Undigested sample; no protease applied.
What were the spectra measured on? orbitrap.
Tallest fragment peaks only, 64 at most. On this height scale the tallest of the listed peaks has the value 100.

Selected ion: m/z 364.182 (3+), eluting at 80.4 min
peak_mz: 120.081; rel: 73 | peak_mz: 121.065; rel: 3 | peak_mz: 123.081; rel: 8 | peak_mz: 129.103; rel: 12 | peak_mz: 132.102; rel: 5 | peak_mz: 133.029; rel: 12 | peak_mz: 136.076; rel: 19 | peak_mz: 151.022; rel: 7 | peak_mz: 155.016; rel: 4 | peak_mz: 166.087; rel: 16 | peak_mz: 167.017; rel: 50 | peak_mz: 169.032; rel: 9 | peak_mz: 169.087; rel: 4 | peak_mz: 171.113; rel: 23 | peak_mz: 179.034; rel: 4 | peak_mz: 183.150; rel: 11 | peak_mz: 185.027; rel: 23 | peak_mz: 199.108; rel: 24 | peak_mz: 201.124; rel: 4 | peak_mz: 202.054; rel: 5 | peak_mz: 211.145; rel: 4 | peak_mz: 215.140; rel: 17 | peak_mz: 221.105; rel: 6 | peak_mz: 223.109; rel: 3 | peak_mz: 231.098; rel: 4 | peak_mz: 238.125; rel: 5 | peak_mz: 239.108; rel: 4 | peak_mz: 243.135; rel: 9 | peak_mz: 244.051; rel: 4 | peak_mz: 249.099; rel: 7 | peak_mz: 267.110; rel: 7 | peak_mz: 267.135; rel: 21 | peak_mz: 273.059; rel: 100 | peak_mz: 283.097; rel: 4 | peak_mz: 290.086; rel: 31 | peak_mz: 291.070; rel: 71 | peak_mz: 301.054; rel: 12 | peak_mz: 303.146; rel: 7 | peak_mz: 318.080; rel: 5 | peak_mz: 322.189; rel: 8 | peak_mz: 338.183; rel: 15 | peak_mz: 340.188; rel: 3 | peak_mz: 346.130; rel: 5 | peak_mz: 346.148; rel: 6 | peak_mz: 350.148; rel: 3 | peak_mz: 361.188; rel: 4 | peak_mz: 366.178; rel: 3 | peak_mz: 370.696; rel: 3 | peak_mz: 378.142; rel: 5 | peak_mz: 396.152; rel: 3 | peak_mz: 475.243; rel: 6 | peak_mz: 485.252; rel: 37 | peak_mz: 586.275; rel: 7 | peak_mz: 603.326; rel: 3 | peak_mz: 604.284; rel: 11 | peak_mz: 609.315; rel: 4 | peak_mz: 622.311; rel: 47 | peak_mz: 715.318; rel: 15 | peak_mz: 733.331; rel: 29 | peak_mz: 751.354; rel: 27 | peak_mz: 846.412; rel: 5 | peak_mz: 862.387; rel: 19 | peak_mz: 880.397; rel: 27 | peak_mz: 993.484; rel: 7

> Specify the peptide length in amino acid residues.
8 residues.

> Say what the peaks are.
immonium F 120.081, immonium Y 136.076, y1 166.087, a2 183.150, b2 211.145, y4-NH3^2 303.146, y2 322.189, b3 340.188, int. EEH-H2O 378.142, int. EEH 396.152, y3 485.252, int. EHYR 586.275, y4 622.311, y5 751.354, y6-H2O 862.387, y6 880.397, y7 993.484

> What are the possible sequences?
PLEEHYRF (99%)

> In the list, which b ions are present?
b2 and b3.

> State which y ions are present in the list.
y1, y2, y3, y4, y5, y6 and y7.

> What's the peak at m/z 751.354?
m/z: 751.354 | Ion: y5 | Description: the last 5 residues (EHYRF), charge 1+

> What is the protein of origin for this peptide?
EH domain-containing protein 2 (EHD2, Q9NZN4), residues 35 to 42 (shared; other genes: 2).